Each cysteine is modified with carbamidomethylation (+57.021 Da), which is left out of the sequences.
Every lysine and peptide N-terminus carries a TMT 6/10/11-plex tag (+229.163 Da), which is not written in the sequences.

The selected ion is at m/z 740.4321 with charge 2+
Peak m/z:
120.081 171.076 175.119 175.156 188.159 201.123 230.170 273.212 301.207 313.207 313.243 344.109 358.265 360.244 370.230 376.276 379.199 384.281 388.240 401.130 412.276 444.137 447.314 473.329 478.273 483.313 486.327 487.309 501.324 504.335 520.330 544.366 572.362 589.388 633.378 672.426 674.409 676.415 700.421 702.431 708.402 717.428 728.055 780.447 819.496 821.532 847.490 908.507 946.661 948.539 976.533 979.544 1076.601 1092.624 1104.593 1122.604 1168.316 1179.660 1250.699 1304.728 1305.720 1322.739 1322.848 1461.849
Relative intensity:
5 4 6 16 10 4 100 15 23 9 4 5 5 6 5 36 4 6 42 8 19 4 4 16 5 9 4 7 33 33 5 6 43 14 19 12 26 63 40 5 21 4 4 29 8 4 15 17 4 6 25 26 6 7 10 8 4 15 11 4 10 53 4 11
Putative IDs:
1) ASLAQFEQK - 99%
PTMs: only the fixed ones; Molecular formula: C61[13C]8H112N14[15N]2O19; Calculated mass: 1478.8499 Da; Intensity explained: 64%; Backbone bonds with an ion: 8 of 8; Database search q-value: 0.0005; Protein: Nesprin-2 (Syne2, Q6ZWQ0); Location: 5014-5022; Taxon: Mus musculus; Measured neutral mass: 1478.850 Da; Residues the ladder does not order: none
Peak annotations: {"376.276": "y1", "504.335": "y2", "633.378": "y3", "780.447": "y4", "908.507": "y5", "979.544": "y6", "1092.624": "y7", "1179.660": "y8", "301.207": "b1", "388.240": "b2", "501.324": "b3", "572.362": "b4", "700.421": "b5", "847.490": "b6", "976.533": "b7", "1104.593": "b8", "358.265": "y1-H2O", "486.327": "y2-H2O", "487.309": "y2-NH3", "370.230": "b2-H2O", "483.313": "b3-H2O", "273.212": "a1", "360.244": "a2", "473.329": "a3", "544.366": "a4", "672.426": "a5", "819.496": "a6", "948.539": "a7", "1076.601": "a8", "201.123": "int SL", "120.081": "Imm-F", "230.170": "whole tag"}

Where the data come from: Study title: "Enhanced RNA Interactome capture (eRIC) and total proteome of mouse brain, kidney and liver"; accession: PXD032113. The sample derives from Mus musculus. Experimental condition: strain: C57BL/6J; genotype: wild type. Protease used: trypsin. MS used: Orbitrap Fusion Lumos.